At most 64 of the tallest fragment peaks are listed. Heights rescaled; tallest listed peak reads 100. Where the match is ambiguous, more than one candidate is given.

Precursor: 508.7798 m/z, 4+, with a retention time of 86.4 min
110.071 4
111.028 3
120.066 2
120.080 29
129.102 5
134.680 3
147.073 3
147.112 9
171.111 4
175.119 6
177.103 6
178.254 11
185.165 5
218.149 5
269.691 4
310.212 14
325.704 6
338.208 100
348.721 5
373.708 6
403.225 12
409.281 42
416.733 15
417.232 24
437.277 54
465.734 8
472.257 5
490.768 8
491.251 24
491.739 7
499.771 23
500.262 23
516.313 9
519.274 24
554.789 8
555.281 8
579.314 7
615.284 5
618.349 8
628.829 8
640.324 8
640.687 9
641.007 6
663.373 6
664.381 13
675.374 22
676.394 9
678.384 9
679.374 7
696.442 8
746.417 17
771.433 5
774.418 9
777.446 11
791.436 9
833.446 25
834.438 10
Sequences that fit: {"IGAIHSVVFAGFSAGSLKDR": "almost certain"}
Elemental formula: C92H146N26O26; Calculated monoisotopic mass: 2031.0902 Da; Precursor mass error: -0.0 ppm; Matched intensity: 28%; Bonds covered: 11 of 19
Fragment ions: 175.119 y1 | 618.349 y5 | 675.374 y6 | 746.417 y7 | 373.708 y7^2 | 833.446 y8 | 417.232 y8^2 | 490.768 y9^2 | 519.274 y10^2 | 554.789 y11^2 | 171.111 b2 | 579.314 b6 | 678.384 b7 | 679.374 b14^2 | 110.071 imm. H | 120.080 imm. F

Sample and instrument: Digestion was done with trypsin. Fragmented by HCD.